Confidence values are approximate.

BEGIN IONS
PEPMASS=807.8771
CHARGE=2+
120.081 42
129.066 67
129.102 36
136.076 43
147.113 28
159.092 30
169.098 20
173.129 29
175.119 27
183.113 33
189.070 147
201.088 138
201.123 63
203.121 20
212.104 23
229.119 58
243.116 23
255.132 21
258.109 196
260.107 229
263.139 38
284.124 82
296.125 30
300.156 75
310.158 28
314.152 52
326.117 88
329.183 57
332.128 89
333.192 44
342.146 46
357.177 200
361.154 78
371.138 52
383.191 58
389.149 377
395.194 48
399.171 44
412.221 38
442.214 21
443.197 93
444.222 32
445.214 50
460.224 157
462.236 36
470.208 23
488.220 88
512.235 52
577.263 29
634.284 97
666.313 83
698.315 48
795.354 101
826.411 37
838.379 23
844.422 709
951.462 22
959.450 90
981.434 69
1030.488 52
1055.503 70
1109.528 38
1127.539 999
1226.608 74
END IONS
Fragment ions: 147.113: y(1) +K | 333.192: y(2) +W | 462.236: y(3) +E | 577.263: y(4) +D | 634.284: y(5) +G | 844.422: y(7) +PL | 959.450: y(8) +D | 1030.488: y(9) +A | 1127.539: y(10) +P | 1226.608: y(11) +V | 189.070: b(2) +MG | 260.107: b(3) +A | 389.149: b(4) +E | 488.220: b(5) +V | 129.102: y(1)-H2O | 444.222: y(3)-H2O | 445.214: y(3)-NH3 | 826.411: y(7)-H2O | 1109.528: y(10)-H2O | 371.138: b(4)-H2O | 470.208: b(5)-H2O | 361.154: a(4) | 460.224: a(5) | 129.066: int. GA | 169.098: int. PA | 201.088: int. AE | 201.123: int. EV-CO | 229.119: int. EV | 258.109: int. GAE | 284.124: int. PAD | 300.156: int. AEV | 357.177: int. GAEV | 383.191: int. VPAD | 512.235: int. PLGDE | 698.315: int. PLGDEW | 159.092: immonium W
Best hit: MGAEVPADPLGDEWK - 0.99
Modifications: none
Calculated monoisotopic mass: 1613.7396 Da
Error: +0.1 ppm
Intensity explained: 78%
Cleavages seen: 12 of 14
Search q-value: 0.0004
Protein match: 40S ribosomal protein S6 (SMACR_06262, A0A8S8ZJN1)
Cleavage: one end was not made by the enzyme

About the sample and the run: The sample is from Sordaria macrospora. The sample was digested using trypsin. Instrument = Q Exactive HF. These are deconvoluted peaks, so an ion of higher charge, the precursor included, can appear at its 1+ m/z.